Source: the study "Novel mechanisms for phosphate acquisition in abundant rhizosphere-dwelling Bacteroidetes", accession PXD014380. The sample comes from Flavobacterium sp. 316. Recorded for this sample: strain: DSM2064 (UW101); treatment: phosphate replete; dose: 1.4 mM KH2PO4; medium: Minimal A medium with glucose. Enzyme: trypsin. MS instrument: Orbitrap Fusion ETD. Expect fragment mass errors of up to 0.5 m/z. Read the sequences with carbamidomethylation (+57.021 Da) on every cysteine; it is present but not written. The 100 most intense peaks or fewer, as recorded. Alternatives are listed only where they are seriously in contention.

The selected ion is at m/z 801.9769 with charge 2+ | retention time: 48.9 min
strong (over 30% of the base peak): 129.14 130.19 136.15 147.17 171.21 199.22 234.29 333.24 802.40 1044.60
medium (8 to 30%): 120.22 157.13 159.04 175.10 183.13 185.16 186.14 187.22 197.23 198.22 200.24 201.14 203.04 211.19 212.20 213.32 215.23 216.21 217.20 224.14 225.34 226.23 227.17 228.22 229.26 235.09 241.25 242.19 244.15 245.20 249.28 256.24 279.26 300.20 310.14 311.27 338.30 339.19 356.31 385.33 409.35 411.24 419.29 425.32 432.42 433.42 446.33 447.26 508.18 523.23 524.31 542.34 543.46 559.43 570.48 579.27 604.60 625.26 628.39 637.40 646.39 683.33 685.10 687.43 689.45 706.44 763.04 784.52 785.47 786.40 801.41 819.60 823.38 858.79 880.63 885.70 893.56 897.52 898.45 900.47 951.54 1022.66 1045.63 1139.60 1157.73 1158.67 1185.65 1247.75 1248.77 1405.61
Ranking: unidentified
Precursor neutral mass: 1601.939 Da